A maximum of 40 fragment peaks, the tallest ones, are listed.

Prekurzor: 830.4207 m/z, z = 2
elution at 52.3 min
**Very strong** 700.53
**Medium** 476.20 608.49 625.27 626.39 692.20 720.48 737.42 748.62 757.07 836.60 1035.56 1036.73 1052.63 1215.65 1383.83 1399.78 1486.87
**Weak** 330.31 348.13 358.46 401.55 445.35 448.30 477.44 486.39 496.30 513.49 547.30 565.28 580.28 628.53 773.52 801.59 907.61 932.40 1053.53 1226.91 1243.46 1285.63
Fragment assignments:
y4 625.27
y8 1052.63
y9 1215.65
y11 1399.78
y11(2+) 700.53
y12(2+) 757.07
b3 358.46
b4 445.35
b9 1035.56
y5-NH3 737.42
y7-NH3 907.61
y10-NH3 1285.63
a3 330.31
b5 or y9(2+) 608.49
b9 M+1 1036.73
y8 M+1 1053.53
Possible peptides:
- FLPSYQAVEYMRR	0.99
Modifications: none; Precursor mass error: +1.8 ppm; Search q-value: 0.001; Observed mass: 1658.827 Da

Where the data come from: Species: Sus scrofa domesticus. Proteins were cut into peptides with trypsin. The fragmentation method was CID, and the measurements were made on LTQ Orbitrap Velos. MS2 resolution: low (0.5 m/z tolerance).